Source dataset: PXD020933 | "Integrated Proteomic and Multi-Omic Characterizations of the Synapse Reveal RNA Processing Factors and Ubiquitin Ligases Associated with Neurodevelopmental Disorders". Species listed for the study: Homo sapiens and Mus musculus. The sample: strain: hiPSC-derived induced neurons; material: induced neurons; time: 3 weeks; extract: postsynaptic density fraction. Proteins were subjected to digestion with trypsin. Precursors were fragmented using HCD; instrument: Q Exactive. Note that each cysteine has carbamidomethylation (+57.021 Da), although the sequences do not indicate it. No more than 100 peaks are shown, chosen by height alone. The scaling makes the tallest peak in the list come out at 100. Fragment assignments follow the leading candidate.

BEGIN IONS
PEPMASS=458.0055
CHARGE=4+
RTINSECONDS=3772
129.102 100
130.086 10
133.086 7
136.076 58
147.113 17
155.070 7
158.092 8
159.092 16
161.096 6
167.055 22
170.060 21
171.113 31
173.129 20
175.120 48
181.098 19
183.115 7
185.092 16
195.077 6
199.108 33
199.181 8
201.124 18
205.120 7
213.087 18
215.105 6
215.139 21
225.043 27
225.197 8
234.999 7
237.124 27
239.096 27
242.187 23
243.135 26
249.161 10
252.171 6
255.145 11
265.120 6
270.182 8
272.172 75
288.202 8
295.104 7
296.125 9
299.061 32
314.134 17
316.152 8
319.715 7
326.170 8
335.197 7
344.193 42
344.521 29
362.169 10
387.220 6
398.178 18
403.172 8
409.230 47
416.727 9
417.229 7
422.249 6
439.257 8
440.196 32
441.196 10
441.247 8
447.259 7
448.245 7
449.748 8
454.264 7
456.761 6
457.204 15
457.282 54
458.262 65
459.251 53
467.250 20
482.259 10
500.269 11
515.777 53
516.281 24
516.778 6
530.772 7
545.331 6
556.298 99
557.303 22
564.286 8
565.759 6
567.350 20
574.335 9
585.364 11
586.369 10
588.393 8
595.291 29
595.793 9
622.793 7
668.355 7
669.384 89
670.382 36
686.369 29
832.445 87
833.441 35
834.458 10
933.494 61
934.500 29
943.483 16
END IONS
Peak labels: 556.298 y4; 669.384 y5; 832.445 y6; 272.172 y2; 933.494 y7; 136.076 imm Y; 515.777 y8 2+; 175.120 y1; 409.230 y3; 344.193 y8 3+; 670.382 y5 isotope; 199.108 PT internal; 171.113 PT-CO internal; 934.500 y7 isotope; 237.124 TY-CO internal; 243.135 LE internal; 516.281 y8 2+ isotope; 242.187 b2; 557.303 y4 isotope; 215.139 LE-CO internal; 467.250 y7 2+; 567.350 b5-H2O; 173.129 TV-CO internal; 181.098 PT-H2O internal; 201.124 TV internal; 213.087 DP internal; 314.134 DPT internal; 185.092 DP-CO internal; 585.364 b5; 255.145 y2-NH3; 362.169 PTY internal; 296.125 DPT-H2O internal; 416.727 y6 2+; 316.152 TVD internal; 564.286 y9-H2O 2+; 158.092 y1-NH3; 417.229 y6 2+ isotope; 205.120 y3 2+; 183.115 TV-H2O internal; 335.197 y5 2+; 516.778 y8 2+ 2nd isotope; 265.120 TY internal; 215.105 VD internal
Assignment: IKLETVDPTYIFHPR, secure
PTMs: none | Calculated monoisotopic mass: 1827.9883 Da | Error: +2.5 ppm | Cleavages seen: 10 of 14 | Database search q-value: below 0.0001 | Precursor neutral mass: 1827.993 Da | Residues whose order the peaks leave open: I1-K2, L3-T5, V6-D7